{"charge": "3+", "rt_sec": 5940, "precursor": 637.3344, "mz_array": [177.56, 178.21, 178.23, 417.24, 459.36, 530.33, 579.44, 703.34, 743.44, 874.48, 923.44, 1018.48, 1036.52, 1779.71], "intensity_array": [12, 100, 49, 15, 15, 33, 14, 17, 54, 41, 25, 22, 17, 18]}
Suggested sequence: GYK(gg)SIMELMNVLELR - highly likely
PTMs: a diglycine remnant of ubiquitin on K3
Formula: C83H140N22O25S2
Matched intensity: 43%
Backbone bonds with an ion: 5 of 14
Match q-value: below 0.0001
Protein: Structural maintenance of chromosomes protein 3 (SMC3, Q9UQE7)
Observed mass: 1908.981 Da
Ions assigned: 417.24 [y3], 530.33 [y4], 743.44 [y6], 874.48 [y7], 923.44 [b7], 1036.52 [b8]

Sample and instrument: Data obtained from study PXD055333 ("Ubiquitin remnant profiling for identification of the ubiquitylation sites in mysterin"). The sample under study is from Homo sapiens. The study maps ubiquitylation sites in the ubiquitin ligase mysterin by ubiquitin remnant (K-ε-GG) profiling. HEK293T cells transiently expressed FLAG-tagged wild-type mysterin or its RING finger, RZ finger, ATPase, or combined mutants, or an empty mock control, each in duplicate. Sample details: strain: HEK293T; material: cells; genotype: mysterin RING finger and RZ finger mutant (H4014N/H4509A) overexpression; extract: K-ε-GG ubiquitin remnant peptide enrichment. Proteolysis: trypsin. Mass spectrometer Orbitrap Fusion Lumos, fragmentation HCD.